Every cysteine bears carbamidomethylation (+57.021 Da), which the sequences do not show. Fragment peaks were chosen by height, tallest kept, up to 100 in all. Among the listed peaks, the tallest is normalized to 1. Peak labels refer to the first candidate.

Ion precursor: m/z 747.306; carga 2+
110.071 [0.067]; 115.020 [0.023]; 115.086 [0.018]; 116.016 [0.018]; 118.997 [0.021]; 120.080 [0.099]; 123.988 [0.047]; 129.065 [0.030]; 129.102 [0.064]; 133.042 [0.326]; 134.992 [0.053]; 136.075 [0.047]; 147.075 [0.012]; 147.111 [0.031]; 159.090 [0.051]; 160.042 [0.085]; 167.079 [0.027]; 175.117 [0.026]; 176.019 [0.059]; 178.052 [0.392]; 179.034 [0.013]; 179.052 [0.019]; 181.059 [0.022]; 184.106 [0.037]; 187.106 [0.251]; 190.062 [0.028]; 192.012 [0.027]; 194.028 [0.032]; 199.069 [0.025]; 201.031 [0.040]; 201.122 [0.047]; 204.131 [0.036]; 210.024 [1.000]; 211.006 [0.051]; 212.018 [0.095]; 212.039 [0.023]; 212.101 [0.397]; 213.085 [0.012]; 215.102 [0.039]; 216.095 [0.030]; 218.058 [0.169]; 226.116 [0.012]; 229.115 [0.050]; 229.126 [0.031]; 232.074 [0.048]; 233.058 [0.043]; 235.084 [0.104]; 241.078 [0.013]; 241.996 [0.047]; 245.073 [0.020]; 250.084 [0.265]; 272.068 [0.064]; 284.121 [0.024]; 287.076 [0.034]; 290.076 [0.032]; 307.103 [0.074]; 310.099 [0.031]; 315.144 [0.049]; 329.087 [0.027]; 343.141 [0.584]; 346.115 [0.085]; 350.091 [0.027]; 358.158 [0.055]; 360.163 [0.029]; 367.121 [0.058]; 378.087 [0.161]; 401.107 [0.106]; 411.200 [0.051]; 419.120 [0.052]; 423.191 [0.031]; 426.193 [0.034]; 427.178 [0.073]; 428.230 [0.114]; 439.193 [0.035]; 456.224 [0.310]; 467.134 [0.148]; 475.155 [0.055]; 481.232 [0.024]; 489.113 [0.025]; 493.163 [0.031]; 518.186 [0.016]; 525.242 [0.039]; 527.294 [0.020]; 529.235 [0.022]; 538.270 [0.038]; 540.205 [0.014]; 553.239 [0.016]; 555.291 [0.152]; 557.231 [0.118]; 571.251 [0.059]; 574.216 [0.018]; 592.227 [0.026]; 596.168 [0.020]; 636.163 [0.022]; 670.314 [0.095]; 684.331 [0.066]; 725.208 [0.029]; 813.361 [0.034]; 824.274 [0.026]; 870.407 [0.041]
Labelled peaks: 250.084 = y2 +CA, 307.103 = y3 +G, 467.134 = y4 +C, 596.168 = y5 +E, 725.208 = y6 +E, 824.274 = y7 +V, 215.102 = b2 +DV, 426.193 = b4 +PN, 557.231 = b5 +M, 670.314 = b6 +I, 232.074 = y2-H2O, 540.205 = b5-NH3, 187.106 = a2, 529.235 = a5, 133.042 = imm C(cam)
Candidates, best first:
  DVPNMIVEECGCA [high]
Modified residues: only the fixed ones
Chemical formula: C59H96N16O23S3
Theoretical neutral mass: 1492.5996 Da
Cleavages seen: 9 of 12
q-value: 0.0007
From protein: Inhibin beta B chain (INHBB, P09529)
Location: 395-407
Species: Homo sapiens

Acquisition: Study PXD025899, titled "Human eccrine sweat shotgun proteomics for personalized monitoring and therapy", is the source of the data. Source species: Homo sapiens. Recorded for this sample: material: eccrine sweat; clinical group: healthy. The peptides come from proteins digested with trypsin. The instrument was Q Exactive Plus. Peaks come from MaxQuant's processed lists, in which most multiply charged fragments are given as 1+.